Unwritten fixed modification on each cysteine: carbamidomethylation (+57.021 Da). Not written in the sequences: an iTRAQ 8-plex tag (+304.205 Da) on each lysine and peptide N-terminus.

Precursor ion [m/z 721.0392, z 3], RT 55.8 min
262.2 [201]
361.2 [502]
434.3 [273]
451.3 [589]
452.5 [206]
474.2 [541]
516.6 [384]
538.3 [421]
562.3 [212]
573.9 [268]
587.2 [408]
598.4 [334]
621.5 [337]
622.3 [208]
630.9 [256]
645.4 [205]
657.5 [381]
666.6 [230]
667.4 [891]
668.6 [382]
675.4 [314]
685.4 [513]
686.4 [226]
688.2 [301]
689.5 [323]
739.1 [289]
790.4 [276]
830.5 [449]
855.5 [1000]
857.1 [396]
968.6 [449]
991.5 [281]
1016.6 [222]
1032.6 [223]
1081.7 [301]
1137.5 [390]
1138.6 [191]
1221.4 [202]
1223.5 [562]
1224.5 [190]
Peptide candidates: unassigned
Neutral mass: 2160.096 Da

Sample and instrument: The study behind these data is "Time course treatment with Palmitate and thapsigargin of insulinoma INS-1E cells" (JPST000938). Sample organism: Rattus rattus. Sample details: material: INS-1E insulinoma cells; strain: INS-1E. Enzyme: trypsin. The fragmentation method was CID, and the measurements were made on LTQ Orbitrap Velos. Fragments were measured at unit resolution, so match them within 0.5 m/z.